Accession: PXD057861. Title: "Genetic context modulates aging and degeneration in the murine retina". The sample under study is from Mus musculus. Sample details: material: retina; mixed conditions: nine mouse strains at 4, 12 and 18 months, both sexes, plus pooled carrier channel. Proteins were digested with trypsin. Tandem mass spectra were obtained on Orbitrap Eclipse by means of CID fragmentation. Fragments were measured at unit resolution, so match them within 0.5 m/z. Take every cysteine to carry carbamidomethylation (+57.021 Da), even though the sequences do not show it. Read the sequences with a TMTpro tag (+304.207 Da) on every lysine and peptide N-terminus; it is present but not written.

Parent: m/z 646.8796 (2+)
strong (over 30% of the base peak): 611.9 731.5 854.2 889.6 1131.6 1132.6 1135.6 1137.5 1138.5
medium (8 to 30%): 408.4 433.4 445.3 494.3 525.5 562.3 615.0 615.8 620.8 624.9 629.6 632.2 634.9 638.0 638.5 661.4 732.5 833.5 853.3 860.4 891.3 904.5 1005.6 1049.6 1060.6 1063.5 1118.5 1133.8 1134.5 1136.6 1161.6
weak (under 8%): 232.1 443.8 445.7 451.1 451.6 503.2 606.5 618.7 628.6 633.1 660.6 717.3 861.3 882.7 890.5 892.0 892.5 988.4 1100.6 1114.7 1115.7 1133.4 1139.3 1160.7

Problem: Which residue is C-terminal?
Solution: Arginine, symbol R.

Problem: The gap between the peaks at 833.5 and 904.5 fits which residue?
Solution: With a residue mass of 71.0, alanine (A) matches the gap of 71.0.

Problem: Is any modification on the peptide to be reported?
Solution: Modifications to report: none.

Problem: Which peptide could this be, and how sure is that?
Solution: QEVATATLR (prob. 0.99)

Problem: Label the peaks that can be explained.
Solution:
- b1, 433.4
- b2, 562.3
- y6, 632.2
- precursor-H2O(2+), 638.0
- b3, 661.4
- y7, 731.5
- b5, 833.5
- y8, 860.4
- y8+i, 861.3
- b6, 904.5
- b7, 1005.6
- b8-H2O, 1100.6
- b8, 1118.5